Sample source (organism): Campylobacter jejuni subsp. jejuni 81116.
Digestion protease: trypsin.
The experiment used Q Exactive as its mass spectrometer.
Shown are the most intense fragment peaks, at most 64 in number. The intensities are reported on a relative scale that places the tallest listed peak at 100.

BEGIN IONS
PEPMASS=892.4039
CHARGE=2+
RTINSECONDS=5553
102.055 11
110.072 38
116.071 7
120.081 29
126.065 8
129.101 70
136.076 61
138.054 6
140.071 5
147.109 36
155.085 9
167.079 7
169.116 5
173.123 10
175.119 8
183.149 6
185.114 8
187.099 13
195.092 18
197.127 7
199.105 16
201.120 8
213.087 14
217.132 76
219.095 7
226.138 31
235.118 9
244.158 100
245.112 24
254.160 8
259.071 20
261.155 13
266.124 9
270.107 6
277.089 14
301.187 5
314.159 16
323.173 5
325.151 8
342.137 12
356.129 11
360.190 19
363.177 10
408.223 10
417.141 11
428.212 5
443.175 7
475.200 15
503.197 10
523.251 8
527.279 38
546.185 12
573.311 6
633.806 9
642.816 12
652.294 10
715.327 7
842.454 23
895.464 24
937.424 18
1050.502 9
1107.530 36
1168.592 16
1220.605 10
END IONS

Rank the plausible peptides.
ESAM[Oxidation]ELGLVGEEDFNK
Match confidence: almost certain

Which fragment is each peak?
102.055 a1
120.081 imm(F)
129.101 y1-H2O
261.155 y2
270.107 b3-H2O
408.223 y3
417.141 b4-H2O
523.251 y4
546.185 b5-H2O
652.294 y5
937.424 y8
1050.502 y9
1107.530 y10
1220.605 y11

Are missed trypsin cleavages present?
None were missed.

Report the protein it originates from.
Fumarate hydratase class II (fumC, A0AAN3CLQ8), residues 436 to 451.